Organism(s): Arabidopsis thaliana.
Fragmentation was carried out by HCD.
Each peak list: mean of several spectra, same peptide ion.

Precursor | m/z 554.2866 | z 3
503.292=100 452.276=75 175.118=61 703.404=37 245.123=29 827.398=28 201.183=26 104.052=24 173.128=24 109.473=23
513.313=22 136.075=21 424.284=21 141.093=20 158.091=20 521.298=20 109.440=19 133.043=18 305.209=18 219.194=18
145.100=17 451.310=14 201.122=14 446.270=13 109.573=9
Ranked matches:
1. [iTRAQ8plex]-FC[Carbamidomethyl]TGGMSLGAISR (confidence 99%)
Formula: C63[13C]7H117N20[15N]O21S2 | Matched intensity: 70%
What each peak is:
| m/z | ion |
|---|---|
| 104.052 | immonium M |
| 133.043 | immonium C(cam) |
| 158.091 | y1-NH3 |
| 173.128 | int(SL-CO) |
| 175.118 | y1 |
| 201.122 | int(SL) |
| 245.123 | y2-NH3 |
| 305.209 | tag ion |
| 424.284 | a1 |
| 446.270 | y4 |
| 452.276 | b1 |
| 503.292 | y5 |
| 703.404 | y7 |
| 827.398 | b5 |